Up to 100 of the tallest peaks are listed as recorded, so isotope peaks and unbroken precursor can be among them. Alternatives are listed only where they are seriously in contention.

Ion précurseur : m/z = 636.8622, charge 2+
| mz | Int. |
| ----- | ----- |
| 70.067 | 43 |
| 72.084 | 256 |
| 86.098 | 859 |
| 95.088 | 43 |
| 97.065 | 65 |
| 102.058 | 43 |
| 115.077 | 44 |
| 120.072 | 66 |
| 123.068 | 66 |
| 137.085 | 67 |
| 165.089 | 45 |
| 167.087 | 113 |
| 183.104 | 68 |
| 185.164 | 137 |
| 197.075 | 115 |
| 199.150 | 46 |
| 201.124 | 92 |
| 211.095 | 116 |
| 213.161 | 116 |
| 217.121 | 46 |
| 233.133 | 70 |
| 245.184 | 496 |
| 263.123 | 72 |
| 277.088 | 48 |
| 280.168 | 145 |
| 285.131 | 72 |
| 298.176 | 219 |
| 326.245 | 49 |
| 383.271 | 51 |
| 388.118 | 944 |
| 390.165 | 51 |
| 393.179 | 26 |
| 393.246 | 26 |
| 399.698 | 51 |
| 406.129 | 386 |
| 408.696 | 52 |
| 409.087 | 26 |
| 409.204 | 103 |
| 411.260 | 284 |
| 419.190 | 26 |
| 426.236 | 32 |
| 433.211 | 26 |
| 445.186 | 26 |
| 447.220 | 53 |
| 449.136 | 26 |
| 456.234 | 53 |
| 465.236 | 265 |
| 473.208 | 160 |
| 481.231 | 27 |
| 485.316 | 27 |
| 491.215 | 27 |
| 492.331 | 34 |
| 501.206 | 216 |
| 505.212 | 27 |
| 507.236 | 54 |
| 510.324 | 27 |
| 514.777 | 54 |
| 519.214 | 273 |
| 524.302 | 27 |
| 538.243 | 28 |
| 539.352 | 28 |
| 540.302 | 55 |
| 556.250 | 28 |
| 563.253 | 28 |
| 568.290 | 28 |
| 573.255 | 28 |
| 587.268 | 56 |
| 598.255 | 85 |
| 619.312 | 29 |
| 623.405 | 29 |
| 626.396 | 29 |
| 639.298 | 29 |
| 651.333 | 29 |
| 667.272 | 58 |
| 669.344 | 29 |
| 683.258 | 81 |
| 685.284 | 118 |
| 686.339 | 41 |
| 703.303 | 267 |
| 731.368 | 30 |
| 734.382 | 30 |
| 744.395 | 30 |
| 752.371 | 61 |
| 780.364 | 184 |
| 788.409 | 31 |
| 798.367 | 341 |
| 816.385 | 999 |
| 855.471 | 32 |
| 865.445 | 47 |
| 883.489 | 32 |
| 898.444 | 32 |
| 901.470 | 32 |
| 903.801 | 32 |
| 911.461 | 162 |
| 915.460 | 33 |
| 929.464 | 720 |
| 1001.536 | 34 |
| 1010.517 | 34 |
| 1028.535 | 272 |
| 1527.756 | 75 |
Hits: {"EEM(+15.99)LPSILVLL": "98%"}
Elemental formula: C58H101N11O18S
Calculated mass: 1271.7047 Da
Error: +4.1 ppm
Explained intensity: 65%
Backbone bonds with an ion: 6 of 10
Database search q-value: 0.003
Species: Homo sapiens
Marked peaks: 245.184: y2, 406.129: b3, 519.214: b4, 703.303: b6, 816.385: b7, 929.464: b8, 1028.535: b9, 326.245: y3-H2O, 388.118: b3-H2O, 501.206: b4-H2O, 598.255: b5-H2O, 639.298: b6-CH4SO, 685.284: b6-H2O, 798.367: b7-H2O, 911.461: b8-H2O, 1010.517: b9-H2O, 491.215: a4, 901.470: a8, 185.164: LV-CO internal, 201.124: SI internal, 213.161: LV internal, 277.088: EM(+15.99) internal, 280.168: LPS-H2O internal, 298.176: LPS internal, 411.260: LPSI internal, 70.067: imm. P, 86.098: imm. L/I

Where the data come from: Taxon: Homo sapiens. The study asks whether the peptide-editing chaperone tapasin focuses the MHC class I peptide repertoire toward high-affinity ligands. MHC class I peptides were eluted from 721.220 cells engineered to express tapasin and one of three closely related allomorphs: HLA-B*44:02 (tapasin dependent), HLA-B*44:05 (tapasin independent) or HLA-B*44:05 W147A (tapasin dependent). The peptides of each line were fractionated into pools and analysed by mass spectrometry. No protease was added before measurement. Measurements were performed with TripleTOF 5600 as the instrument.